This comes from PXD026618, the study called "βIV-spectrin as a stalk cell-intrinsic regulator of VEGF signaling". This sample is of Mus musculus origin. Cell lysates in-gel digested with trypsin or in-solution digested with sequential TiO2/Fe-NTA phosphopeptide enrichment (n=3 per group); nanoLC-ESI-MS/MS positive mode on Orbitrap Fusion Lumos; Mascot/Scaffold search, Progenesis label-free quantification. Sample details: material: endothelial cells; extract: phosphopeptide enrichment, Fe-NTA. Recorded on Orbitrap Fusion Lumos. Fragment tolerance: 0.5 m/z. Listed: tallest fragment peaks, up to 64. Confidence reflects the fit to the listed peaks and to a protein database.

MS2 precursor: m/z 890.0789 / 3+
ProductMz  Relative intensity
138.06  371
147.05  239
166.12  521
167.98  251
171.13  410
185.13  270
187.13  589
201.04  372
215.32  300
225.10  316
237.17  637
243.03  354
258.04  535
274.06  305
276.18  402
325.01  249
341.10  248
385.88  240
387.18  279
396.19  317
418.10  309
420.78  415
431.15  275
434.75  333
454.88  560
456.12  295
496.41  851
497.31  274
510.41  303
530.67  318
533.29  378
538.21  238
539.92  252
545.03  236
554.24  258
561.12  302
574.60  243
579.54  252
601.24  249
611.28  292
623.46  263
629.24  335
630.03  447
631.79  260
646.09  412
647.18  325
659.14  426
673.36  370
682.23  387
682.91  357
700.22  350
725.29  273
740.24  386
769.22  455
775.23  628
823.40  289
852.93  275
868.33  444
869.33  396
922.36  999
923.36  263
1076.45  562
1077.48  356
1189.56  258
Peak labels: no ion series assigned
Assignment: unknown
Neutral mass: 2667.215 Da